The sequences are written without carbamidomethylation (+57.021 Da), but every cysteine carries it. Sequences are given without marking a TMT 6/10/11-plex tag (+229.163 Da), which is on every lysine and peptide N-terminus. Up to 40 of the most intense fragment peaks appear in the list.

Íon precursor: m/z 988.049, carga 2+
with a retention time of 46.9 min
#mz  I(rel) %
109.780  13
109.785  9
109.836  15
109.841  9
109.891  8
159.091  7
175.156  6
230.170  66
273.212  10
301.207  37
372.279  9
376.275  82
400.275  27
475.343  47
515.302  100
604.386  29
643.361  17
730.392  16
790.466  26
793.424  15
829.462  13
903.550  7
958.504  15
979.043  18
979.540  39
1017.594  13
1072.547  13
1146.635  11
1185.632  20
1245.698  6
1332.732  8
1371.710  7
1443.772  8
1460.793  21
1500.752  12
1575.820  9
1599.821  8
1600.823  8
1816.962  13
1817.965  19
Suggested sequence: AVDQSVENLWEVK
Confidence: 99%
Modifications: only the fixed ones; Molecular formula: C83[13C]8H145N19[15N]2O27; Backbone bonds with an ion: 12 of 12; Protein: Pyruvate:ferredoxin oxidoreductase (nifJ, A0ABX6NC80); Peptide ends: one end was not made by the enzyme; Residues whose order the peaks leave open: none
Marked peaks: imm W (159.091); cleaved tag (230.170); a1 (273.212); b1 (301.207); a2 (372.279); y1 (376.275); b2 (400.275); y2 (475.343); b3 (515.302); y3 (604.386); b4 (643.361); b5 (730.392); y4 (790.466); b6 (829.462); y5 (903.550); b7 (958.504); parent-H2O^2 (979.043); parent-NH3^2 (979.540); y6 (1017.594); b8 (1072.547); y7 (1146.635); b9 (1185.632); y8 (1245.698); y9 (1332.732); b10 (1371.710); y10-NH3 (1443.772); y10 (1460.793); b11 (1500.752); y11 (1575.820); b12 (1599.821); b12 iso1 (1600.823)

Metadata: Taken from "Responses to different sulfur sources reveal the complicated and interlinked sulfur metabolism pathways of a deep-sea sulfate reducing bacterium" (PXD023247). The sample analysed here came from Oceanidesulfovibrio marinus. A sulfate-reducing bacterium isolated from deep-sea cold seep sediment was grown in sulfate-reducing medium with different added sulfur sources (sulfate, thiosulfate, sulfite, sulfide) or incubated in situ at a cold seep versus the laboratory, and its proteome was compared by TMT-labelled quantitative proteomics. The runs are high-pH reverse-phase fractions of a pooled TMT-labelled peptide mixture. Experimental condition: run type: fraction series; strain: CS1; material: cells. Proteolysis: trypsin. Spectra were acquired by HCD fragmentation; the instrument was Q Exactive Plus.